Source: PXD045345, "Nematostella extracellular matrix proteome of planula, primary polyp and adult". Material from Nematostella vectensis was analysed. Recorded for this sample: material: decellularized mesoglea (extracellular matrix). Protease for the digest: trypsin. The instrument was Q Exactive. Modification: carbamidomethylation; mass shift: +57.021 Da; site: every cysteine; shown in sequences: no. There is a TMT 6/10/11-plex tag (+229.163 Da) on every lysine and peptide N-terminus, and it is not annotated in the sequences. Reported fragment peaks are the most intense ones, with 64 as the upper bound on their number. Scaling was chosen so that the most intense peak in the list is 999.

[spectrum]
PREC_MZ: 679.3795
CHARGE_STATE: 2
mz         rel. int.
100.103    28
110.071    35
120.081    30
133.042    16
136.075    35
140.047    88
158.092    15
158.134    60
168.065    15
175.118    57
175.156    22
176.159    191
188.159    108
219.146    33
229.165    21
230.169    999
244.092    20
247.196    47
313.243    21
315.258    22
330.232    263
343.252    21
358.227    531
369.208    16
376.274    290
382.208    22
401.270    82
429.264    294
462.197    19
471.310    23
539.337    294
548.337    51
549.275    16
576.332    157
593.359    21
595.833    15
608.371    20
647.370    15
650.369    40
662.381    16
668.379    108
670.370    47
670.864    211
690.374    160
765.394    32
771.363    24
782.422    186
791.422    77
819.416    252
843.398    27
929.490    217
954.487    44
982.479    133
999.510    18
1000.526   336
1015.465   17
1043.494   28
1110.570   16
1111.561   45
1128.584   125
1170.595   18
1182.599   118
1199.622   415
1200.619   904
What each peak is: y1 376.274, y2 539.337, y3 668.379, y4 782.422, y5 929.490, y6 1000.526, b1 358.227, b2 429.264, b3 576.332, b4 690.374, b5 819.416, b6 982.479, y3-H2O 650.369, y4-NH3 765.394, a1 330.232, a2 401.270, a3 548.337, a4 662.381, a5 791.422, a6 954.487, prec-H2O++ 670.370, prec-NH3++ 670.864, int NE 244.092, int AFNE 462.197, immonium F 120.081, immonium Y 136.075, whole tag 230.169
Candidate: QAFNEYK - 0.99
Modified residues: only the fixed ones
Precursor error: +0.1 ppm
Intensity explained: 65%
Backbone bonds with an ion: 6 of 6
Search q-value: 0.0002
Measured neutral mass: 1356.744 Da